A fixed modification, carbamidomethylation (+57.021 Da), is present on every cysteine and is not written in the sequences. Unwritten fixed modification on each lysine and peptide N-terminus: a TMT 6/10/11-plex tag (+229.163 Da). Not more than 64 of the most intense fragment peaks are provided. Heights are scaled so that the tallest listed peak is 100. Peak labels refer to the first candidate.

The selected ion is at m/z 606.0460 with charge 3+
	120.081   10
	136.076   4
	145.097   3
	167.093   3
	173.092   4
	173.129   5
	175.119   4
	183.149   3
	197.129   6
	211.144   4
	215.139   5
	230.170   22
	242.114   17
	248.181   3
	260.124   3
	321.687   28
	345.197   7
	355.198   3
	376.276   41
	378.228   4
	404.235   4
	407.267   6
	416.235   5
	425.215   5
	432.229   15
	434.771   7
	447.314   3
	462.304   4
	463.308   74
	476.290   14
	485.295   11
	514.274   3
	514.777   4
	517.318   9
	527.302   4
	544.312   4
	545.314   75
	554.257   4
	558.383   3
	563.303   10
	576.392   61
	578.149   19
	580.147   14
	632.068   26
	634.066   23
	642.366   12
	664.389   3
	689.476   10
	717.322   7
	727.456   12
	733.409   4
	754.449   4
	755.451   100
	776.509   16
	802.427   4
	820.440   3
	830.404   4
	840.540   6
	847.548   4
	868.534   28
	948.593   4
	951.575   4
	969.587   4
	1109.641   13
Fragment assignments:
755.451: b5
545.314: b3
463.308: y2
576.392: y3
376.276: y1
868.534: b6
230.170: whole tag
242.114: int(TAS-H2O)
776.509: y5
432.229: b2
1109.641: b9-H2O
642.366: b4
727.456: a5
689.476: y4
517.318: a3
345.197: b1
197.129: int(IT-H2O)
840.540: a6
215.139: int(IT)
527.302: b3-H2O
951.575: b7-H2O
847.548: y6
969.587: b7
173.092: int(TA)
948.593: y7
211.144: int(LP)
404.235: a2
462.304: y11+++
260.124: int(TAS)
558.383: y3-H2O
183.149: int(LP-CO)
145.097: int(TA-CO)
First choice: DSLPLITASILSK
Estimated confidence: 0.99
Modified residues: only the fixed ones | Molecular formula: C77[13C]8H148N16[15N]2O24 | Calculated monoisotopic mass: 1815.1123 Da | Mass error: +2.1 ppm | Share of listed intensity explained: 70% | Protein: Thymidine phosphorylase (TYMP, P19971) | Precursor neutral mass: 1815.116 Da | Termini: one end was not made by the enzyme | Order not shown by the fragments: none

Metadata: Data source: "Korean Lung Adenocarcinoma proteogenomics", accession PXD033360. organism=Homo sapiens. Conditions of this sample: material: lung tissue; clinical group: never-smoker lung adenocarcinoma without EGFR or ALK alteration; extract: tryptic peptides, high-pH reversed-phase fraction, global proteome; fraction: 24. Digestion enzyme: trypsin. Tandem mass spectra were obtained on Q Exactive by means of HCD fragmentation.